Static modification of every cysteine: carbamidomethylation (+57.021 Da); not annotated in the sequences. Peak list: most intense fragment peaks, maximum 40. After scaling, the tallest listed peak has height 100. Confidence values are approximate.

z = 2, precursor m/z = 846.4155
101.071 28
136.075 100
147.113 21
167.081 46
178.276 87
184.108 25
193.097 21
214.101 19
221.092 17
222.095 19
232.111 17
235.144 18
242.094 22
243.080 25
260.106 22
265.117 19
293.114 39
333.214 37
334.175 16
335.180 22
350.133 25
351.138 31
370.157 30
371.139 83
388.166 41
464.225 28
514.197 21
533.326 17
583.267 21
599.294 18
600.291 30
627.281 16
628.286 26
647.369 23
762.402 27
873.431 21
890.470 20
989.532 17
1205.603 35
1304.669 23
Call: QMQVTDVQDNSISVK
Chance of being right: 0.99
Could also be: none close
Elemental formula: C69H118N20O27S; Calculated mass: 1690.8196 Da; Matched intensity: 43%; Bonds covered: 10 of 14; Termini: one end was not made by the enzyme; Residues the ladder does not order: Q1-M2, T5-D6, S11-I12, S13-V14
Annotation: [(101.071, "a(1)"), (147.113, "y(1)"), (232.111, "a(2)"), (242.094, "b(2)-H2O"), (243.080, "b(2)-NH3"), (260.106, "b(2)"), (333.214, "y(3)"), (370.157, "b(3)-H2O"), (371.139, "b(3)-NH3"), (388.166, "b(3)"), (533.326, "y(5)"), (647.369, "y(6)"), (762.402, "y(7)"), (873.431, "y(8)-NH3"), (890.470, "y(8)"), (989.532, "y(9)"), (1205.603, "y(11)"), (1304.669, "y(12)")]

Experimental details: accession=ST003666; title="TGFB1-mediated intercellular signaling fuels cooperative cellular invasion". The sample material stems from Homo sapiens. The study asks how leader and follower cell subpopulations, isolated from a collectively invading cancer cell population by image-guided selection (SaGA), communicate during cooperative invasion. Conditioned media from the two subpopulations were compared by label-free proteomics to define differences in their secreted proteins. For digestion, trypsin was used. Spectra were recorded on Thermo Orbitrap Fusion Lumos Tribrid using HCD fragmentation.